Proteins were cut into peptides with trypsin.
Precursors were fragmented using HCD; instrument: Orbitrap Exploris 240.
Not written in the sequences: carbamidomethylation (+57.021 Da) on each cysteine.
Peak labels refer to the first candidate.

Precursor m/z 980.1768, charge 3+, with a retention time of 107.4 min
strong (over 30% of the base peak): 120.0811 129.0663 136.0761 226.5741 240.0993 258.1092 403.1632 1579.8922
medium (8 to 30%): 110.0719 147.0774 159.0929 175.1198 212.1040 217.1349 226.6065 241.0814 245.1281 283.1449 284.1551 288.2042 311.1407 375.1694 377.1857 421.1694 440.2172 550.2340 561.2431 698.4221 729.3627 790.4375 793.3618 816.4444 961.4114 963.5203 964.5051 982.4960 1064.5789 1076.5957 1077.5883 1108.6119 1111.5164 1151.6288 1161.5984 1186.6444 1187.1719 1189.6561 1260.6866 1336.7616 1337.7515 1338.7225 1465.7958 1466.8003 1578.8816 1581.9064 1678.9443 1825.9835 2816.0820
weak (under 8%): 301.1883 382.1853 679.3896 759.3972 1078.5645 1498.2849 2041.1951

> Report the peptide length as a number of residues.
24 residues.

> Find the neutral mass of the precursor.
Using (m/z − 1.00728) × 3, the mass is 2937.509 Da.

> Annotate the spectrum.
Imm-H	110.0719
Imm-F	120.0811
Imm-Y	136.0761
y1	175.1198
b2-H2O	240.0993
b2-NH3	241.0814
b2	258.1092
int(YF-CO)	283.1449
y2	288.2042
int(YF)	311.1407
b3-H2O	403.1632
b3	421.1694
b4-H2O	550.2340
y5	679.3896
y6	816.4444
y7	963.5203
y8	1076.5957
y9	1189.6561
y10	1336.7616
y11	1465.7958
y11 13C	1466.8003
y12	1578.8816

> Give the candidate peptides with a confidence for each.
{"EQYFASSSTLFVIEFILFHYVEIR": "99%"}

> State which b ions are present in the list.
b2 and b3.